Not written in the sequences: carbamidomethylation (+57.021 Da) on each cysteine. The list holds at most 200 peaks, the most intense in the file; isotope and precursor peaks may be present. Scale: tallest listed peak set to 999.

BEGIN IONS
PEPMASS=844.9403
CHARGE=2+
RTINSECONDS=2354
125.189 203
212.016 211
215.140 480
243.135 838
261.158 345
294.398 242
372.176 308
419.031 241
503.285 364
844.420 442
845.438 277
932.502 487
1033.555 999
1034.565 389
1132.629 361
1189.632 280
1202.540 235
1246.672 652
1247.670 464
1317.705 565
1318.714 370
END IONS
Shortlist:
* LEEAGGVTSTQIELNK	high, 99%
Monoisotopic mass: 1687.8628 Da; Bonds covered: 9 of 15; Source protein: Myosin-3 (Myh3, P13541)
Assigned peaks:
215.140,a2
243.135,b2
261.158,y2
372.176,b3
503.285,y4
932.502,y8
1033.555,y9
1034.565,y9 13C
1132.629,y10
1189.632,y11
1246.672,y12
1247.670,y12 13C
1317.705,y13
1318.714,y13 13C

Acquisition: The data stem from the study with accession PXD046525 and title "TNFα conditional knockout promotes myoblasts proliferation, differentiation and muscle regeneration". Species: Mus musculus. The sample: material: primary myoblasts; genotype: floxed control (Tnf flox); time: 2 days differentiation; extract: nuclear protein fraction. Proteolysis was carried out with trypsin. Instrument = Orbitrap Exploris 480; fragmentation = HCD.